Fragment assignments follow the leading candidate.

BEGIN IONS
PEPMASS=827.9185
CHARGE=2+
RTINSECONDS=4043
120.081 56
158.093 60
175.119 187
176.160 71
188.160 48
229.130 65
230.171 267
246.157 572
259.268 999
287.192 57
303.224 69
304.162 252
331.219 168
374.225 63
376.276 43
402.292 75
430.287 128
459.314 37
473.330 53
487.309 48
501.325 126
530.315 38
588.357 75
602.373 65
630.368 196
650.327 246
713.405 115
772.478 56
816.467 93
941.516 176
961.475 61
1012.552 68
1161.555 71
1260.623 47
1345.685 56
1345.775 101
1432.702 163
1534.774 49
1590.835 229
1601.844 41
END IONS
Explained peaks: Imm-F 120.081; y1-NH3 158.093; y1 175.119; y2-NH3 229.130; cleaved tag 230.171; y2 246.157; a1 303.224; b1 331.219; a2 402.292; b2 430.287; a3 473.330; b3 501.325; a4 602.373; b4 630.368; y6 650.327; b5-CH4SO 713.405; b7-CH4SO 941.516; y9-CH4SO 961.475; b8-CH4SO 1012.552; y11-CH4SO 1161.555; y12-CH4SO 1260.623; b11-CH4SO 1345.685
Suggested sequence: [TMT6plex]-TVAEM[Oxidation]IDAFADAR
Estimated confidence: 99%
Modifications: a TMT 6/10/11-plex tag on the N-terminus and oxidation on M5; Chemical formula: C68[13C]4H116N17[15N]O24S; Precursor error: -0.6 ppm; Share of listed intensity explained: 54%; Cleavages seen: 7 of 12; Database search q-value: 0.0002; Source protein: 1,4-dihydroxy-2-naphthoyl-CoA synthase (menB, P23966); Neutral mass: 1653.822 Da; Order not shown by the fragments: M5-D7, A8-D11
Apparently also in the isolation window: [TMT6plex]-GSITLDGK[TMT6plex]DVLEM[Oxidation]EVDER, 3+, precursor 827.44. Ions: y2 304.162; b2 374.225; b3 487.309; b4 588.357; b6 816.467; b9 1345.775

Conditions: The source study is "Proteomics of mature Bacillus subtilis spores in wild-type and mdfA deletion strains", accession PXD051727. The sample was sourced from Bacillus subtilis PY79. Sample conditions: strain: PY79; material: mature spores; extract: high pH reversed-phase peptide fraction; fraction: 1. Cleaved with trypsin. Instrument = Orbitrap Fusion.